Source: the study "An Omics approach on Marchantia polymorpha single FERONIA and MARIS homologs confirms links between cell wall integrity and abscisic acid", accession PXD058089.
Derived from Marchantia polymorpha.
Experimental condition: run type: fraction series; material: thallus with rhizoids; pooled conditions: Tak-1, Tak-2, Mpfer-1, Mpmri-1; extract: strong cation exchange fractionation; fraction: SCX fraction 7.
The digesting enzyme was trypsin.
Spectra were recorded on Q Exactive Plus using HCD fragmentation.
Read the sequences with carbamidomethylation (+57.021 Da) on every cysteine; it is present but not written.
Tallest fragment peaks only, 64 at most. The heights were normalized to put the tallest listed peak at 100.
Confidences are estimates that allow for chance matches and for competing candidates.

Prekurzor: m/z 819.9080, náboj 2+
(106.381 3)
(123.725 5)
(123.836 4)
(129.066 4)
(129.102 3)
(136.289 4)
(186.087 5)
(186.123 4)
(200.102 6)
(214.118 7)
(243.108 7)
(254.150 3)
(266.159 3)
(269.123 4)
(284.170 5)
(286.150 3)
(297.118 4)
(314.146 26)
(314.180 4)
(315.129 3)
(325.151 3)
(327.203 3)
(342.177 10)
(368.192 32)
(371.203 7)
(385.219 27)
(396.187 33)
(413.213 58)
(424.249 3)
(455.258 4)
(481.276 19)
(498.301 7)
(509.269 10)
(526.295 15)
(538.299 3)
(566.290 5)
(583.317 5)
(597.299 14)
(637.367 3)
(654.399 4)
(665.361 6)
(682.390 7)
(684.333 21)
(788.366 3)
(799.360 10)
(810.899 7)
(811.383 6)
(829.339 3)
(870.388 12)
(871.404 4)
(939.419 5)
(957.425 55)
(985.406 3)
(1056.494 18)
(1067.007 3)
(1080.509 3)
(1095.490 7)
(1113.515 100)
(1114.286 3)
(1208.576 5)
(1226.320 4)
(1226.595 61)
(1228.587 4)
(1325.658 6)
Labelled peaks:
y2 +HK	284.170
y3 +S	371.203
y5 +PE	597.299
y6 +S	684.333
y7 +D	799.360
y8 +A	870.388
y9 +S	957.425
y10 +V	1056.494
y11 +G	1113.515
y12 +I	1226.595
y13 +V	1325.658
b2 +AG	129.066
b3 +A	200.102
b4 +N	314.146
b5 +V	413.213
b6 +I	526.295
b7 +G	583.317
b8 +V	682.390
y1-H2O	129.102
y2-H2O	266.159
y9-H2O	939.419
y12-H2O	1208.576
b4-NH3	297.118
b5-NH3	396.187
b6-NH3	509.269
b7-NH3	566.290
b8-NH3	665.361
a4	286.150
a5	385.219
a6	498.301
prec-H2O^2	810.899
prec-NH3^2	811.383
AN internal	186.087
NV-CO internal	186.123
NV internal	214.118
GAN internal	243.108
NVI internal	327.203
GANV internal	342.177
Proposed peptides:
#1 AGANVIGVSADSPESHK (0.99)
Modified residues: none
Chemical formula: C68H111N21O26
Monoisotopic mass: 1637.8009 Da
Precursor mass error: +0.3 ppm
Bond coverage: 13 of 16
Protein match: thioredoxin-dependent peroxiredoxin (AXG93_4368s2330, A0A176VZF9)
Position in protein: 128-144
Organism: Marchantia polymorpha
Order not shown by the fragments: A1-G2, P13-E14, H16-K17